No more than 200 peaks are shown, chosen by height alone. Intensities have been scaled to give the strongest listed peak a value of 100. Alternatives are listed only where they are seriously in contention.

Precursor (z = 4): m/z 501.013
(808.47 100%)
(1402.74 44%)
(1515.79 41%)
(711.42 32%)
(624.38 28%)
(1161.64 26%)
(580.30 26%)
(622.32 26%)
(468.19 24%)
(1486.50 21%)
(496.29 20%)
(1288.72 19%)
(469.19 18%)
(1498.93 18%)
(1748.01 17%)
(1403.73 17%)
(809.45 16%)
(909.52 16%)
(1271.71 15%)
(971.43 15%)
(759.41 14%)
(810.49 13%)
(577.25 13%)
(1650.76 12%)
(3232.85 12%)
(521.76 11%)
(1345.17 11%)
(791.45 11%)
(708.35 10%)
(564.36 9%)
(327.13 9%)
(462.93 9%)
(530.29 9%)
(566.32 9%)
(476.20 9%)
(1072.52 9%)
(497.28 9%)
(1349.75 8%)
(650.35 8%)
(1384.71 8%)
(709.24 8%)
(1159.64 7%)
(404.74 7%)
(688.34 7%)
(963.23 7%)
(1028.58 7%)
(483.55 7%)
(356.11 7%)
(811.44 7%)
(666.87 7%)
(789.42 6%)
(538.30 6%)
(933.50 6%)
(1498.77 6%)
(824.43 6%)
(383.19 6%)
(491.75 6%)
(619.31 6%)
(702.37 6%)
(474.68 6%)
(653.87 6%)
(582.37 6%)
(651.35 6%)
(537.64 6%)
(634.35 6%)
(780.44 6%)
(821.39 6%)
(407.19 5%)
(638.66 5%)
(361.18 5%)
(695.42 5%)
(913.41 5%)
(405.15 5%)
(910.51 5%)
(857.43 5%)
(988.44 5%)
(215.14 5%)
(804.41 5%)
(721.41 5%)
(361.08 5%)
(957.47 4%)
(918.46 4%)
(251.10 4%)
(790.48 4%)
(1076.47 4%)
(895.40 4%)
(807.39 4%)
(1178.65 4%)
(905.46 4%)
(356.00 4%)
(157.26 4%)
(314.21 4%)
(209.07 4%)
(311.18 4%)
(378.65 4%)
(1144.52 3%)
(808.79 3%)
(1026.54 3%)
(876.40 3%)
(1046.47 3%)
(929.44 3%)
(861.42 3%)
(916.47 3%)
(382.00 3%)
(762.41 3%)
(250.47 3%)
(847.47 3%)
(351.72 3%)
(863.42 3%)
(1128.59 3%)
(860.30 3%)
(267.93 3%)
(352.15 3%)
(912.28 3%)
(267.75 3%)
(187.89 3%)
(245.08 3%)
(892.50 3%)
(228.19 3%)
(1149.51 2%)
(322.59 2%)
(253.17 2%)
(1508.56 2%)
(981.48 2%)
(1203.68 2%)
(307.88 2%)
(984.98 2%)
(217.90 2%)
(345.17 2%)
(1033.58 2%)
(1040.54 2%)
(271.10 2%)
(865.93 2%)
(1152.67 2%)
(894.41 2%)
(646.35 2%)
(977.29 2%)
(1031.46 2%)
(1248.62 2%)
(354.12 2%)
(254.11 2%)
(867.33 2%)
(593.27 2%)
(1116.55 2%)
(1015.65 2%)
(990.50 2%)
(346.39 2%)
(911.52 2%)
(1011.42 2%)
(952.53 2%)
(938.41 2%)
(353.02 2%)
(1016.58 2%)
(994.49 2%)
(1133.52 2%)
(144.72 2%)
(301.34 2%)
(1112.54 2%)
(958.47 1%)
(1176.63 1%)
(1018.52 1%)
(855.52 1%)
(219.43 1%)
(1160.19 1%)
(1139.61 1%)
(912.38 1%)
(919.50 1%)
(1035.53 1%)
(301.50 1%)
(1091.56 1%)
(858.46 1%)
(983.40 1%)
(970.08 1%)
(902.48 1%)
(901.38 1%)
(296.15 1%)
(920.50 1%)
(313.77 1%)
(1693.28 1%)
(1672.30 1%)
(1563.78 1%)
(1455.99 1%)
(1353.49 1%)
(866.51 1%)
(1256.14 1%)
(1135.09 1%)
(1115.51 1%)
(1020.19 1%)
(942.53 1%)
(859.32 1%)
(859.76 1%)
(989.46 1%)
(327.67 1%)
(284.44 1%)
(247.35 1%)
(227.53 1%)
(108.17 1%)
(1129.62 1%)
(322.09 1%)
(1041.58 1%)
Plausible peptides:
#1 QDEIIDKSYTPSKIRHA - 0.99
Chemical formula: C87H141N25O29
Explained intensity: 29%
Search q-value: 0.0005
From protein: Sorting nexin-3 (Snx3, O70492)
Taxon: Mus musculus
Residues whose order the peaks leave open: Q1-I5, D6-K7, I14-A17
Explained peaks:
internal-SYT	352.15
b3-NH3	356.11
y7++	404.74
y4	496.29
y10++	580.30
internal-PSKIR	582.37
y5	624.38
y6	711.42
y7-H2O	790.48
y7-NH3	791.45
y7	808.47
b7-H2O	824.43
y8-NH3	892.50
y8	909.52
b8	929.44
y10	1159.64
y12-H2O	1384.71
y12	1402.74
y12 isotope	1403.73
y13-NH3	1498.77

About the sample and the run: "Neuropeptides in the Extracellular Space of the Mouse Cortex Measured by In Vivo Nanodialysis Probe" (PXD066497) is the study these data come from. Organism(s): Mus musculus. Neuropeptides in the extracellular space of mouse primary somatosensory cortex were sampled in vivo with a membrane-free silicon nanodialysis probe and analysed by LC-MS (DDA-PASEF discovery, PRM-PASEF targeted). Somatosensory cortex tissue extracts were analysed by DDA to build a spectral library and to compare peptides with local mRNA expression. Enzyme: none (no digestion step). Which instrument? timsTOF Pro.